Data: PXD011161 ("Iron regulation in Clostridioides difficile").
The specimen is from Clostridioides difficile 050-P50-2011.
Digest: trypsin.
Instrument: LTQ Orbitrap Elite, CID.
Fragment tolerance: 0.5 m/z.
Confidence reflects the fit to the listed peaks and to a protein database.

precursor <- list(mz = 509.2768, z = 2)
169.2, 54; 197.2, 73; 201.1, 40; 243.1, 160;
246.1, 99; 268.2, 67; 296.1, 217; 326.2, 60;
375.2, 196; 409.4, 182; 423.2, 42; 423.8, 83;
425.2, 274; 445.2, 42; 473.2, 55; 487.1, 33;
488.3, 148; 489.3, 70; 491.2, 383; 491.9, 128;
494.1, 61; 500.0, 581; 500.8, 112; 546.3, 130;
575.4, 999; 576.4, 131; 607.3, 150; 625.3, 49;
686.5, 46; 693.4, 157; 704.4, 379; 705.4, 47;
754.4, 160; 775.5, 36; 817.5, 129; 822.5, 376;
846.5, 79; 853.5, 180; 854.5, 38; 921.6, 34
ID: EALESLEVK
Probability: 99%
Other contenders: none close
Modifications: none; Molecular formula: C44H76N10O17; Theoretical neutral mass: 1016.5390 Da; Explained intensity: 62%; Cleavages seen: 6 of 8
Annotation:
169.2, 54 <?>; 197.2, 73 <?>; 201.1, 40 <b2>; 243.1, 160 <?>;
246.1, 99 <y2>; 268.2, 67 <?>; 296.1, 217 <b3-H2O>; 326.2, 60 <?>;
375.2, 196 <y3>; 409.4, 182 <y7++>; 423.2, 42 <?>; 423.8, 83 <?>;
425.2, 274 <b4-H2O>; 445.2, 42 <?>; 473.2, 55 <?>; 487.1, 33 <?>;
488.3, 148 <y4>; 489.3, 70 <?>; 491.2, 383 <?>; 491.9, 128 <?>;
494.1, 61 <?>; 500.0, 581 <precursor-H2O++>; 500.8, 112 <?>; 546.3, 130 <?>;
575.4, 999 <y5>; 576.4, 131 <y5 M+1>; 607.3, 150 <?>; 625.3, 49 <b6-H2O>;
686.5, 46 <y6-H2O>; 693.4, 157 <?>; 704.4, 379 <y6>; 705.4, 47 <y6 M+1>;
754.4, 160 <b7-H2O>; 775.5, 36 <?>; 817.5, 129 <y7>; 822.5, 376 <?>;
846.5, 79 <?>; 853.5, 180 <b8-H2O>; 854.5, 38 <b8-H2O M+1>; 921.6, 34 <?>